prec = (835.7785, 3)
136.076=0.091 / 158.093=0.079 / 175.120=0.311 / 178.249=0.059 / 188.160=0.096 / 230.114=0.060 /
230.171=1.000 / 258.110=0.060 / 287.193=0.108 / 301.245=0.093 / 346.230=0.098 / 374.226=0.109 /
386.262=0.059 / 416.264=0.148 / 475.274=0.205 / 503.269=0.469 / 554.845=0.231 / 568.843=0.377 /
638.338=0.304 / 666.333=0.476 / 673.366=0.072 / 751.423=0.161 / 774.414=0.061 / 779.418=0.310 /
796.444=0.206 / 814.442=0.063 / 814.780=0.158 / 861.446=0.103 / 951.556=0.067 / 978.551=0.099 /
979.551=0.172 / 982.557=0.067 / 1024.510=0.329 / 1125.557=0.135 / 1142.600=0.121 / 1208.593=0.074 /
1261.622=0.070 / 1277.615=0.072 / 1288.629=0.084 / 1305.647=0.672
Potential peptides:
1) [+229.1629]-GSEYLK[+229.1629]PM[+15.9949]TYSTQEQLR - 0.99
Theoretical neutral mass: 2504.2987 Da | Explained intensity: 80% | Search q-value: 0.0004 | Protein: Binding-protein-dependent transport systems inner membrane component (Dhaf_3019, B8FZY1) | Residues: 81-97 | Protein's organism: Desulfitobacterium hafniense | Observed mass: 2504.314 Da | Order not shown by the fragments: P7-M8, Q13-E14, Q15-L16
Ion assignments:
136.076=0.091 immonium Y / 158.093=0.079 y1-NH3 / 175.120=0.311 y1 / 178.249=0.059 n/a / 188.160=0.096 n/a / 230.114=0.060 TQ internal /
230.171=1.000 cleaved tag / 258.110=0.060 QE internal / 287.193=0.108 b1 / 301.245=0.093 n/a / 346.230=0.098 a2 / 374.226=0.109 b2 /
386.262=0.059 n/a / 416.264=0.148 y3 / 475.274=0.205 a3 / 503.269=0.469 b3 / 554.845=0.231 n/a / 568.843=0.377 b6^2 /
638.338=0.304 a4 / 666.333=0.476 b4 / 673.366=0.072 y5 / 751.423=0.161 a5 / 774.414=0.061 y6 / 779.418=0.310 b5 /
796.444=0.206 n/a / 814.442=0.063 parent-CH4SO^3 / 814.780=0.158 parent-CH4SO^3 13C / 861.446=0.103 y7 / 951.556=0.067 n/a / 978.551=0.099 n/a /
979.551=0.172 n/a / 982.557=0.067 n/a / 1024.510=0.329 y8 / 1125.557=0.135 y9 / 1142.600=0.121 n/a / 1208.593=0.074 y10-CH4SO /
1261.622=0.070 n/a / 1277.615=0.072 n/a / 1288.629=0.084 n/a / 1305.647=0.672 y11-CH4SO

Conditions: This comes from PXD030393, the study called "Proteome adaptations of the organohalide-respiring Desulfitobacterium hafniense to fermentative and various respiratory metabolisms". The sample was prepared from Desulfitobacterium hafniense DCB-2. Sample conditions: strain: DCB-2; material: cells; extract: OFF-Gel peptide fraction; fraction: 07. Proteins were proteolysed with trypsin. For these measurements the instrument was Orbitrap Fusion Lumos and fragmentation was done by HCD.